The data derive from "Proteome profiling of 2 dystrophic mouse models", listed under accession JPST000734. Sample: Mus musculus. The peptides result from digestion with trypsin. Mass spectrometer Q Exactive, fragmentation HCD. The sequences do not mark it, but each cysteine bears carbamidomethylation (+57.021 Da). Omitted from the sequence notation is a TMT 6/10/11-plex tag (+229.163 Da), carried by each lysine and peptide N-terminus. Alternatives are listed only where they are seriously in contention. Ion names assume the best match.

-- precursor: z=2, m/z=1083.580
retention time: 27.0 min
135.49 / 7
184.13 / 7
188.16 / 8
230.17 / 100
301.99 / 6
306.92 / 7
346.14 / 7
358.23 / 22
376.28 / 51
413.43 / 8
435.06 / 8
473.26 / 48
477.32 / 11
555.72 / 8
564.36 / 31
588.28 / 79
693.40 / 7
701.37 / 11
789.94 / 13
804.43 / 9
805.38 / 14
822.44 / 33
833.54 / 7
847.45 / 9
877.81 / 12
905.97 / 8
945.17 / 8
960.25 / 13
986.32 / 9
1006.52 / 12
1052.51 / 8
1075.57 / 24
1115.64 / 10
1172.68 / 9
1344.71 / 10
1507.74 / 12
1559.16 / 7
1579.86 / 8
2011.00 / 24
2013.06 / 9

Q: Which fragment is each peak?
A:
y(1) +K	376.28
y(2) +T	477.32
y(3) +S	564.36
y(4) +E	693.40
y(5) +E	822.44
y(11)²⁺	789.94
y(12)²⁺ +D	847.45
b(1) +Q	358.23
b(2) +D	473.26
b(3) +D	588.28
b(4) +L	701.37
b(6) +GK	1115.64
b(7) +G	1172.68
b(9) +GN(+0.98)	1344.71
y(5)-H2O	804.43
intact tag	230.17

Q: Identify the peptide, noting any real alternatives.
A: QDDLGKGGN(+0.98)EESTK
Certainty: 0.99

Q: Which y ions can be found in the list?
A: y1, y2, y3, y4, y5, y11 and y12.

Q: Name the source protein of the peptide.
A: Superoxide dismutase [Cu-Zn] (Sod1, P08228), residues 124 to 137.

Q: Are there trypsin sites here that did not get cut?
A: Yes; the enzyme missed 1, after K6.